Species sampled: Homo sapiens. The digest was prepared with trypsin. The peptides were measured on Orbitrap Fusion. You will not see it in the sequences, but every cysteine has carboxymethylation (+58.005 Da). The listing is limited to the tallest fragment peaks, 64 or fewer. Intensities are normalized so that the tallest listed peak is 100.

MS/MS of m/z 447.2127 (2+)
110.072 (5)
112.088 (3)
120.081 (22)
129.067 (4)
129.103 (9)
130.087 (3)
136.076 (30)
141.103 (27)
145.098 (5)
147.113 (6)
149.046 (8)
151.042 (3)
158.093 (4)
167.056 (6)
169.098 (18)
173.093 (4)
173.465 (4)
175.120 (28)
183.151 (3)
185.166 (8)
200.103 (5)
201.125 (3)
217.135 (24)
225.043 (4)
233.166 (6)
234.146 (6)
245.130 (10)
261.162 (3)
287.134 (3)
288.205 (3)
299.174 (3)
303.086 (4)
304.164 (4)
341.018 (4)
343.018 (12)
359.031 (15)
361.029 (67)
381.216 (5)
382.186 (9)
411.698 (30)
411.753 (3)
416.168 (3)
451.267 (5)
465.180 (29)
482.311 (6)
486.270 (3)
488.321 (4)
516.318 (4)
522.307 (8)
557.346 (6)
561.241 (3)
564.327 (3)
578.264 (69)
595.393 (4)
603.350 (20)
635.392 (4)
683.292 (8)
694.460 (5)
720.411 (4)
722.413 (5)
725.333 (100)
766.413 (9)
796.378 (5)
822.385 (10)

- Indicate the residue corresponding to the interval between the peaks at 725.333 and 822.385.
  The interval measures 97.052 and matches proline (P), residue mass 97.053.

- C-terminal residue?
  Arginine [R].

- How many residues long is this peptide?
  7 amino acid residues.

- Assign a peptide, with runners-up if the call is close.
  APFLCER
Estimated confidence: confident

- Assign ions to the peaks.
  175.120 -> y_1, 304.164 -> y_2, 465.180 -> y_3, 578.264 -> y_4, 725.333 -> y_5, 822.385 -> y_6, 411.698 -> y_6++, 169.098 -> b_2, 158.093 -> y_1-NH3, 287.134 -> y_2-NH3, 561.241 -> y_4-NH3, 141.103 -> a_2, 217.135 -> internal PF-CO, 233.166 -> internal FL-CO, 245.130 -> internal PF, 261.162 -> internal FL, 112.088 -> Imm-R-NH3, 120.081 -> Imm-F

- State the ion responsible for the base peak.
  m/z 725.333 is y_5: the last 5 residues (FLCER), charge 1+.

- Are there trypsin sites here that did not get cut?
  Zero.

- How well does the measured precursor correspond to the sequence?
  m/z (calc) = 447.2129; error = -0.5 ppm.